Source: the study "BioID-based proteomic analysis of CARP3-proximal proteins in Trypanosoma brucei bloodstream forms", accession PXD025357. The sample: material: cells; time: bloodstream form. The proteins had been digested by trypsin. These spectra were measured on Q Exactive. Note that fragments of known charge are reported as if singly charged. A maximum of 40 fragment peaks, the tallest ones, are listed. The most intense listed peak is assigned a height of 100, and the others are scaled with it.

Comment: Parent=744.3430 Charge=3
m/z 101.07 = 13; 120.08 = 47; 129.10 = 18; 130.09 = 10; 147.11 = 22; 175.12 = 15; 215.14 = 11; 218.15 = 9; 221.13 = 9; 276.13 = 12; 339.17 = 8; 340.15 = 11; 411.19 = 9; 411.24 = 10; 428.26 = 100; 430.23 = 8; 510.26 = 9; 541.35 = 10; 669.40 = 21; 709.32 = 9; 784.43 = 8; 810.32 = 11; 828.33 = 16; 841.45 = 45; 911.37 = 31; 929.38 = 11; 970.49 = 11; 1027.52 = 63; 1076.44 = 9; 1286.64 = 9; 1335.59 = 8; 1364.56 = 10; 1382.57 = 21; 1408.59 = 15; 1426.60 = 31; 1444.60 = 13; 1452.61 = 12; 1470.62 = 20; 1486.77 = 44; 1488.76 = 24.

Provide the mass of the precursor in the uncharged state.
Using (m/z − 1.00728) × 3, the mass is 2230.007 Da.

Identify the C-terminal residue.
The residue is arginine (R).

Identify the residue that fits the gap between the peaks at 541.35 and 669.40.
Gap of 128.05 observed, consistent with residue mass 128.06 for glutamine (Q).

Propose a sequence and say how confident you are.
{"GM(ox)QHGDSVTFQGEGDQIPGVR": "confident"}

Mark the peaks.
imm. Q (101.07); imm. F (120.08); y1 (175.12); internal FQ (276.13); y4-NH3 (411.24); y4 (428.26); y5 (541.35); y6 (669.40); y7 (784.43); b8-H2O (810.32); b8 (828.33); y8 (841.45); b9-H2O (911.37); b9 (929.38); y9 (970.49); y10 (1027.52); b10 (1076.44)

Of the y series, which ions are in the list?
y1, y4, y5, y6, y7, y8, y9 and y10.